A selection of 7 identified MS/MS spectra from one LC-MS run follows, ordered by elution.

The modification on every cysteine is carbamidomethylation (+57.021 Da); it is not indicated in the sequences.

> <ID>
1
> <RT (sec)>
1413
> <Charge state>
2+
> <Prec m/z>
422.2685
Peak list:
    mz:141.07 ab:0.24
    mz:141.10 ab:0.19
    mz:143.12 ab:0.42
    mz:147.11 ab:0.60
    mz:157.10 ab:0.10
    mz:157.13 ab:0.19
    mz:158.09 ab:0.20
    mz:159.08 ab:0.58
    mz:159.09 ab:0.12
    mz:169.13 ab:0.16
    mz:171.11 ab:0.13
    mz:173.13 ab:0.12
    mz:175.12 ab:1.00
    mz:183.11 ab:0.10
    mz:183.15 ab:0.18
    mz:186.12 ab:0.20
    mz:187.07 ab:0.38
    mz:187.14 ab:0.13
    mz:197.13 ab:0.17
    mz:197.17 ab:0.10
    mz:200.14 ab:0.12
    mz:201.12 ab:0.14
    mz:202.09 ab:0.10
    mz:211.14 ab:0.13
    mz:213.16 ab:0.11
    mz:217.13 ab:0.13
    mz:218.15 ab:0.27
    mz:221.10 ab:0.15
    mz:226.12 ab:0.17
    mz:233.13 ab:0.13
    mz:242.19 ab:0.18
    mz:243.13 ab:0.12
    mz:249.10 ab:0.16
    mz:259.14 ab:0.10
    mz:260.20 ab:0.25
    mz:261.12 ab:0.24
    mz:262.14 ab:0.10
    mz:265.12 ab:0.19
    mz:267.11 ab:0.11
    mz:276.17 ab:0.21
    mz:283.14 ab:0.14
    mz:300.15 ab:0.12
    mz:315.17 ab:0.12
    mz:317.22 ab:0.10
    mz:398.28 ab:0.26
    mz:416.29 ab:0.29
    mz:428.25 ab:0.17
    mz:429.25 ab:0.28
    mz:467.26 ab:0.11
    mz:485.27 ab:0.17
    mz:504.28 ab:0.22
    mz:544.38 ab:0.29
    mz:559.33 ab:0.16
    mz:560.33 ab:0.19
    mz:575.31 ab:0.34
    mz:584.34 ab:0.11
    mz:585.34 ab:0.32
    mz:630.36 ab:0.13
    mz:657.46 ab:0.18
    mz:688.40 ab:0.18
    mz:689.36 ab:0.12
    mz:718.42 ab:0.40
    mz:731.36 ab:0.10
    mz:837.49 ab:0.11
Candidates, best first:
#1 DALKGVLK (0.98)
Formula: C38H70N10O11
Calculated mass: 842.5226 Da
Precursor mass error: -0.1 ppm
Backbone bonds with an ion: 6 of 7
Source protein: 40S ribosomal protein S12 (MMYC01_208485, A0A175VQW5)
Residues whose order the peaks leave open: D1-A2
Peak assignments: 147.11 -> y1+ | 159.08 -> a2+ | 187.07 -> b2+ | 544.38 -> y5+ | 416.29 -> y4+ | 398.28 -> y4-H2O+ | 260.20 -> y2+ | 242.19 -> y2-H2O+ | 657.46 -> y6+ | 485.27 -> b5+ | 428.25 -> b4+ | 243.13 -> b5++ | 300.15 -> b3+ | 467.26 -> b5-H2O+ | 584.34 -> b6+

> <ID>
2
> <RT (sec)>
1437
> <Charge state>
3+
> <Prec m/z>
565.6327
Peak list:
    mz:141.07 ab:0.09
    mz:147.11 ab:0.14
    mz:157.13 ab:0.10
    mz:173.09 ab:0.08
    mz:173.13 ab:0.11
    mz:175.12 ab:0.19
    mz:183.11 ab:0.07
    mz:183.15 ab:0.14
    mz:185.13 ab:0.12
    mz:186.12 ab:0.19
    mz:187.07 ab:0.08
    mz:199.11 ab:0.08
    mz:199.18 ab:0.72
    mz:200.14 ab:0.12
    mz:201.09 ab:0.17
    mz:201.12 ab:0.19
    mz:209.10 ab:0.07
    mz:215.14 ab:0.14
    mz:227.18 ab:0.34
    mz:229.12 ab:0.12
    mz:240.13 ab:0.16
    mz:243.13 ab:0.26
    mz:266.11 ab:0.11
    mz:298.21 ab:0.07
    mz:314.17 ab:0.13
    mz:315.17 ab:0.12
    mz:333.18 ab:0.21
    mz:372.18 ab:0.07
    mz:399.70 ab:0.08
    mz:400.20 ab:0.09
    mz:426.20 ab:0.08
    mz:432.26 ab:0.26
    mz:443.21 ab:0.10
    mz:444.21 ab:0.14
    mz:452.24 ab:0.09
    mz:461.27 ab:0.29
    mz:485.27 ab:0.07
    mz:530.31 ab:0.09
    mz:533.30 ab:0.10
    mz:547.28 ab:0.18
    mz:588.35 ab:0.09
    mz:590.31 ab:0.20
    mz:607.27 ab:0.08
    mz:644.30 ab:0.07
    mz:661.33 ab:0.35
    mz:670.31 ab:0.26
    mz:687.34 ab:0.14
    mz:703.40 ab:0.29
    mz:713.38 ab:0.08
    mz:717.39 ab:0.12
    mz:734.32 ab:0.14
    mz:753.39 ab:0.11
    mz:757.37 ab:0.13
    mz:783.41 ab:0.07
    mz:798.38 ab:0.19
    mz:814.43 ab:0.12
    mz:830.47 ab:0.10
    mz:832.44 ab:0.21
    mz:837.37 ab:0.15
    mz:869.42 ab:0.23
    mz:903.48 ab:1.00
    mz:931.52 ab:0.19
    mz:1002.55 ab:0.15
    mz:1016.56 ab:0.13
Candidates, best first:
#1 GEGKIEVIAHNDLSGR (0.99)
Formula: C71H119N23O25
Calculated mass: 1693.8747 Da
Precursor mass error: +0.9 ppm
Backbone bonds with an ion: 9 of 15
Source protein: 60S ribosomal protein L22 (MMYC01_206214, A0A175VVU1)
Residues whose order the peaks leave open: G1-E2, G3-I5, E6-V7, L13-G15
Peak assignments: 661.33 -> y6+ | 432.26 -> y4+ | 869.42 -> y8+ | 175.12 -> y1+ | 798.38 -> y7+ | 547.28 -> y5+ | 1016.56 -> b10-H2O+ | 717.39 -> y13-H2O++ | 713.38 -> b7+ | 187.07 -> b2+ | 399.70 -> y7++ | 644.30 -> y6-NH3+ | 485.27 -> b5+

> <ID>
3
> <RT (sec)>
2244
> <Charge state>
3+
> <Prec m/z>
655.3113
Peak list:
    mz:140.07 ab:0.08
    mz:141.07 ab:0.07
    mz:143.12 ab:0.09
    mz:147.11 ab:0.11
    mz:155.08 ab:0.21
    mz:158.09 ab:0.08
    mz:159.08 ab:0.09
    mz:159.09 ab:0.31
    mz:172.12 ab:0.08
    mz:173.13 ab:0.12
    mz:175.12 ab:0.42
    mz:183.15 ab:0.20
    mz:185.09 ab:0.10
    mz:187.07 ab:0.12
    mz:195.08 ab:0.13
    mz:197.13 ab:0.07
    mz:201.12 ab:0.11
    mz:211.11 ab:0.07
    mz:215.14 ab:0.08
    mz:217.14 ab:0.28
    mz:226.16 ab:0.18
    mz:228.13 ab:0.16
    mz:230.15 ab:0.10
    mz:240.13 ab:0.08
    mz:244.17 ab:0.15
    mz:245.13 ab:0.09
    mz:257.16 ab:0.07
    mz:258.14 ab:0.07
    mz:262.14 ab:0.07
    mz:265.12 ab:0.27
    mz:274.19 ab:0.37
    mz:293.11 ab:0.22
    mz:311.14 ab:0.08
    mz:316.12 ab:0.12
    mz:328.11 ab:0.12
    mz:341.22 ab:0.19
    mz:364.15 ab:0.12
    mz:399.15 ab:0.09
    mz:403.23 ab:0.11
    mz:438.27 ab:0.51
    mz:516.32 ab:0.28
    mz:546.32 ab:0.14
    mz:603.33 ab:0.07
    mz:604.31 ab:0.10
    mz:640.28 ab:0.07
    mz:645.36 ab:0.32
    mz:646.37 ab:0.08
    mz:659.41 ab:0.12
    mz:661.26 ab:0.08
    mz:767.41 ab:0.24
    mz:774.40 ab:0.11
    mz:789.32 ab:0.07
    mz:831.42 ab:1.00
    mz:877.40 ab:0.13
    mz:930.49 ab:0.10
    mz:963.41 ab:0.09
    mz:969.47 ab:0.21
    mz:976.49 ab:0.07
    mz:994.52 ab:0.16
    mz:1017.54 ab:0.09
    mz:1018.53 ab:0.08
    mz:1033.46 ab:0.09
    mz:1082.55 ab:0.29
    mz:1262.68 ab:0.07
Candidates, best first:
#1 MLTKEDEDAVGEEIEVR at M+1 (0.90)
Formula: C81H135N21O33S
Calculated mass: 1961.9252 Da
Backbone bonds with an ion: 10 of 16
Source protein: Prefoldin subunit 4 (MMYC01_201968, A0A175WFK7)
Residues whose order the peaks leave open: M1-L2, T3-E5, D6-A9
Peak assignments: 831.42 -> y7+ | 175.12 -> y1+ | 274.19 -> y2+ | 645.36 -> y5+ | 516.32 -> y4+ | 217.14 -> a2+ | 228.13 -> internal AVG | 316.12 -> internal EDA | 403.23 -> y3+ | 774.40 -> y6+ | 930.49 -> y8+ | 245.13 -> b2+ | 1033.46 -> b9+ | 158.09 -> y1-NH3+ | 257.16 -> y2-NH3+ | 603.33 -> b5+

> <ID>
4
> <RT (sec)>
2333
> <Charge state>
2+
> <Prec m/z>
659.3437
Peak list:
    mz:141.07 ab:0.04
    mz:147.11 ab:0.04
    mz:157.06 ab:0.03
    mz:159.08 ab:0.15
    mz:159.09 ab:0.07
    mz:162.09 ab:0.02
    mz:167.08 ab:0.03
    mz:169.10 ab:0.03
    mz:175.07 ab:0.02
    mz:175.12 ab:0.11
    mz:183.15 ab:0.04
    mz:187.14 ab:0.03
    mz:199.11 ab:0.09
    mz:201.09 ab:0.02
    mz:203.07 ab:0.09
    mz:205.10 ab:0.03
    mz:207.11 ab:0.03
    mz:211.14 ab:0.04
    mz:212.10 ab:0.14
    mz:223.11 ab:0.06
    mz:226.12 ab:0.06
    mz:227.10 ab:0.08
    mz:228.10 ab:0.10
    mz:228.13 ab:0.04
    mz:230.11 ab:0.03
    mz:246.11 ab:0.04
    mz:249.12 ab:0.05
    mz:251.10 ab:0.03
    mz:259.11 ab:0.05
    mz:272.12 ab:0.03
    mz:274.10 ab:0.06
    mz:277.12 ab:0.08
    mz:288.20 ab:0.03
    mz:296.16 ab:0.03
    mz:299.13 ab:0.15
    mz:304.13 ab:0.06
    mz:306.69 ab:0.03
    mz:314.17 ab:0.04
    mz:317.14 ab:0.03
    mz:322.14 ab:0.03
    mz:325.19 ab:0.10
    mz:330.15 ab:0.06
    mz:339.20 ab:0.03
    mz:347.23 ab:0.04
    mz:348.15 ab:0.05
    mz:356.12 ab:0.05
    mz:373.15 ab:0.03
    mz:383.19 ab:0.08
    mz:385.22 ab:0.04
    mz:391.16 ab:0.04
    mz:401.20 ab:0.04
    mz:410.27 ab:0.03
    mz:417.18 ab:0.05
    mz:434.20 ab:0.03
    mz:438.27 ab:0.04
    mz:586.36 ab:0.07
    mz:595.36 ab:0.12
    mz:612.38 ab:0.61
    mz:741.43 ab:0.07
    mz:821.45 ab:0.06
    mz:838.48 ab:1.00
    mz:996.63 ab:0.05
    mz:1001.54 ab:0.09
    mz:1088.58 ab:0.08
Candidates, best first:
#1 ASASYPEPLNIR (0.99)
Formula: C58H92N16O19
Calculated mass: 1316.6725 Da
Precursor mass error: +0.3 ppm
Backbone bonds with an ion: 8 of 11
Source protein: Omega-hydroxypalmitate O-feruloyl transferase (MMYC01_204046, A0A175VTY6)
Residues whose order the peaks leave open: A1-S2, P8-N10
Peak assignments: 838.48 -> y7+ | 612.38 -> y5+ | 159.08 -> b2+ | 299.13 -> b4-H2O+ | 212.10 -> b3-H2O+ | 595.36 -> y5-NH3+ | 175.12 -> y1+ | 228.10 -> internal SAS-H2O | 325.19 -> internal PLN | 199.11 -> internal PE-CO | 1001.54 -> y8+ | 1088.58 -> y9+ | 227.10 -> internal PE | 741.43 -> y6+ | 223.11 -> internal SY-CO | 821.45 -> y7-NH3+ | 330.15 -> internal SYP-H2O | 304.13 -> internal ASY-H2O | 348.15 -> internal SYP | 141.07 -> b2-H2O+ | 385.22 -> y3-NH3+ | 211.14 -> internal PL | 246.11 -> internal SAS | 438.27 -> internal PLNI | 228.13 -> internal LN | 183.15 -> internal PL-CO | 317.14 -> b4+ | 288.20 -> y2+ | 230.11 -> b3+ | 251.10 -> internal SY | 322.14 -> internal ASY

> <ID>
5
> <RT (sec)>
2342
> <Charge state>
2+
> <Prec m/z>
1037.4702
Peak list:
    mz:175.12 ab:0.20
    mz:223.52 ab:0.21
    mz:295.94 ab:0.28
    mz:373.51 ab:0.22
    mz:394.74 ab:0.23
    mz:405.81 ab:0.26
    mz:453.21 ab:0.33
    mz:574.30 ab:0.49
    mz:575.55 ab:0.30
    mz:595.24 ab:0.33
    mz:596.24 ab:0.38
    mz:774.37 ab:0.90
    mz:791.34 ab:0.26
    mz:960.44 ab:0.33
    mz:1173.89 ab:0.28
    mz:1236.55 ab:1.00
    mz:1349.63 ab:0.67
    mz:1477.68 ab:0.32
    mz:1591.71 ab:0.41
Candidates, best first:
#1 DDLHNQIFEADAESGPSAR at M+2 (0.90)
Formula: C86H130N26O34
Calculated mass: 2070.9243 Da
Backbone bonds with an ion: 7 of 18
Source protein: Zinc finger protein ZPR1 (MMYC01_200747, A0A175WIS4)
Residues whose order the peaks leave open: D1-N5, F8-E9, A10-D11, A12-E13, S14-A18
Peak assignments: 1236.55 -> y12+ | 774.37 -> y8+ | 1349.63 -> y13+ | 574.30 -> y6+ | 596.24 -> b5+ isotope | 595.24 -> b5+ | 960.44 -> y10+ | 1477.68 -> y14+ | 175.12 -> y1+

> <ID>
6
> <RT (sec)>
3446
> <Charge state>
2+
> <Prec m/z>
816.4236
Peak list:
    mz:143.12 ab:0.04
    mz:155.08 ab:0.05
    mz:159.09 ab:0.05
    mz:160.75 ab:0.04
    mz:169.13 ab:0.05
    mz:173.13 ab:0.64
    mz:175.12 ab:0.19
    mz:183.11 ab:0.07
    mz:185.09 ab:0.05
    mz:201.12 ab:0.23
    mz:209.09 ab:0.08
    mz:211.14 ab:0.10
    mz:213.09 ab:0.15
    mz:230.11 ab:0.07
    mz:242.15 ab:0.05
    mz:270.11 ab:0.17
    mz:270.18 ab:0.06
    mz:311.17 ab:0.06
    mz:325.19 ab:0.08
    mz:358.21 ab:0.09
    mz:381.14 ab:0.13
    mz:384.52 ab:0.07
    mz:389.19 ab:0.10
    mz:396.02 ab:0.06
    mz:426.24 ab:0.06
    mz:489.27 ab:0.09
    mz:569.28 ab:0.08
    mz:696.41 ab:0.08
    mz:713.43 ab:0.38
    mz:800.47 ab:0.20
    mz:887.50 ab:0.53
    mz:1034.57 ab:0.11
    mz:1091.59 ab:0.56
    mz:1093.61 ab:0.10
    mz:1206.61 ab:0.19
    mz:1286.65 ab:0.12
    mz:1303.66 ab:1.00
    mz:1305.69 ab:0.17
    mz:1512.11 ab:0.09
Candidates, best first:
#1 SLQPDGFSSPLNTLR (0.99)
Formula: C71H114N20O24
Calculated mass: 1630.8315 Da
Precursor mass error: +0.7 ppm
Backbone bonds with an ion: 9 of 14
Source protein: Titin (MMYC01_204004, A0A175W3K0)
Residues whose order the peaks leave open: S1-L2, P10-L14
Peak assignments: 1303.66 -> y12+ | 173.13 -> a2+ | 1091.59 -> y10+ | 887.50 -> y8+ | 713.43 -> y6+ | 201.12 -> b2+ | 800.47 -> y7+ | 175.12 -> y1+ | 1206.61 -> y11+ | 270.11 -> internal PDG | 213.09 -> internal PD | 1286.65 -> y12-NH3+ | 1034.57 -> y9+ | 211.14 -> internal PL | 325.19 -> internal PLN | 696.41 -> y6-NH3+ | 183.11 -> b2-H2O+ | 426.24 -> b4+ | 311.17 -> b3-H2O+ | 185.09 -> internal SP | 242.15 -> internal LQ

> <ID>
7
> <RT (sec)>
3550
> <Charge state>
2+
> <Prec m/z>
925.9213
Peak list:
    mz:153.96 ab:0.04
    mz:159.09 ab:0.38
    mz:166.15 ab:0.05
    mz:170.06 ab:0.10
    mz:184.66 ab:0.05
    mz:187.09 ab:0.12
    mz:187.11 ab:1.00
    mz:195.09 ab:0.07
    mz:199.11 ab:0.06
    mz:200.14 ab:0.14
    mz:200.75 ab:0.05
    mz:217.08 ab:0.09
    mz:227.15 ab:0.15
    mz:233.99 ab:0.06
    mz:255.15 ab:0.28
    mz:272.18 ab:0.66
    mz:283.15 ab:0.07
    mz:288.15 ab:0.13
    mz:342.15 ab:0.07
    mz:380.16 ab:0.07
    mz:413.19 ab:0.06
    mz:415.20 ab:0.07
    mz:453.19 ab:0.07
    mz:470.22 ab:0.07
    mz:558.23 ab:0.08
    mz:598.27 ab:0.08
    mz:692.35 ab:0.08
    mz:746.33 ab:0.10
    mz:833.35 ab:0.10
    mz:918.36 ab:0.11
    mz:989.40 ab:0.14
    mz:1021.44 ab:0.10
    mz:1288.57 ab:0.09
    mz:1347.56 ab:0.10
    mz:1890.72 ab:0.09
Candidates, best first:
#1 WIDTSSEFGHGAFQTPA (0.85)
Formula: C84H115N21O27
Calculated mass: 1849.8271 Da
Precursor mass error: +0.5 ppm
Backbone bonds with an ion: 4 of 16
Source protein: Large ribosomal subunit protein uL3 (MMYC01_200726, A0A175WGT8)
Residues whose order the peaks leave open: W1-D3, T4-A12, F13-Q14, P16-A17
Peak assignments: 187.11 -> y2+ | 272.18 -> a2+ | 159.09 -> Imm-W | 288.15 -> y3+ | 217.08 -> internal DT | 1288.57 -> b12+ | 415.20 -> b3+ | 195.09 -> internal GH | 413.19 -> internal HGAF | 199.11 -> internal TP

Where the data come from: The sample analysed here came from Madurella mycetomatis. Mycelia grown 7 days in iron-deplete medium, ground in liquid nitrogen, SDS lysis, FASP tryptic digest; 250 ng peptides on Dionex RSLCnano with Q Exactive, 2 h 13 min gradient, Top15 DDA; Proteome Discoverer search. The digestion used trypsin. Fragmentation: HCD; instrument: Q Exactive.